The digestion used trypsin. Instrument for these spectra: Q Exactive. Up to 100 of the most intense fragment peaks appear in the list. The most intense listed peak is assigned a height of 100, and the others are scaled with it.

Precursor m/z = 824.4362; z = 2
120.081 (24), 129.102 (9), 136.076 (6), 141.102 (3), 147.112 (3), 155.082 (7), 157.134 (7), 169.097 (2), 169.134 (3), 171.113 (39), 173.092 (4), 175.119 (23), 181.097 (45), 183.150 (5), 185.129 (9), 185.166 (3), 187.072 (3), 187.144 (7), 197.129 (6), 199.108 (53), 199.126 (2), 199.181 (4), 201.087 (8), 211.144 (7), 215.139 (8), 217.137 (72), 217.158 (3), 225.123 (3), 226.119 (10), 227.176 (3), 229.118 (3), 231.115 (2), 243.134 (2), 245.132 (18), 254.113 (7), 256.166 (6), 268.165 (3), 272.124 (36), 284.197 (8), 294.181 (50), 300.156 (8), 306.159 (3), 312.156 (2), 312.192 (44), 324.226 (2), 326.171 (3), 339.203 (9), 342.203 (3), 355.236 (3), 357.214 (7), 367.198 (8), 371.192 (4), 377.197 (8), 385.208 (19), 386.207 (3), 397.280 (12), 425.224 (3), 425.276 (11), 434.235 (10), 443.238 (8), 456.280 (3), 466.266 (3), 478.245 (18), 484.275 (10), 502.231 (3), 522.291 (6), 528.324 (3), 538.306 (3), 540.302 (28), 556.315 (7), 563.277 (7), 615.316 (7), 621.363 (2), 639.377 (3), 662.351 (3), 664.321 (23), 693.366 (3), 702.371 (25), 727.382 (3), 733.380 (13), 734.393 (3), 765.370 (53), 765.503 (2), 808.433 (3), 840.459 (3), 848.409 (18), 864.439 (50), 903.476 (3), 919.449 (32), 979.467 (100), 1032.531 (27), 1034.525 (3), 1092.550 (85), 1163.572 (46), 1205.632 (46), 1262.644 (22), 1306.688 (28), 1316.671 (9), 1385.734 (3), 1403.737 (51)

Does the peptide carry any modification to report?
None.

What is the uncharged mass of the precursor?
Computed: 1646.858 Da. Method: (m/z − 1.00728) × 2.

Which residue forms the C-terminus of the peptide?
Arginine, i.e. R.

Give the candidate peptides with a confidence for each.
MLPTLLDVTWTAMR 0.99

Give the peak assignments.
175.119 (y1); 306.159 (y2); 377.197 (y3); 478.245 (y4); 664.321 (y5); 765.370 (y6); 864.439 (y7); 979.467 (y8); 1092.550 (y9); 1205.632 (y10); 1306.688 (y11); 1403.737 (y12); 702.371 (y12 2+); 245.132 (b2); 556.315 (b5); 1385.734 (y12-H2O); 693.366 (y12-H2O 2+); 425.224 (b4-H2O); 538.306 (b5-H2O); 217.137 (a2); 528.324 (a5); 155.082 (int(TA-H2O)); 171.113 (int(PT-CO)); 173.092 (int(TA)); 181.097 (int(PT-H2O)); 183.150 (int(LP-CO)); 187.144 (int(TL-CO)); 197.129 (int(TL-H2O)); 199.108 (int(PT)); 199.181 (int(LL-CO)); 211.144 (int(LP)); 215.139 (int(TL)); 227.176 (int(LL)); 229.118 (int(LD)); 294.181 (int(LPT-H2O)); 312.192 (int(LPT)); 342.203 (int(LLD)); 425.276 (int(LPTL)); 502.231 (int(DVTW)); 540.302 (int(PTLLD))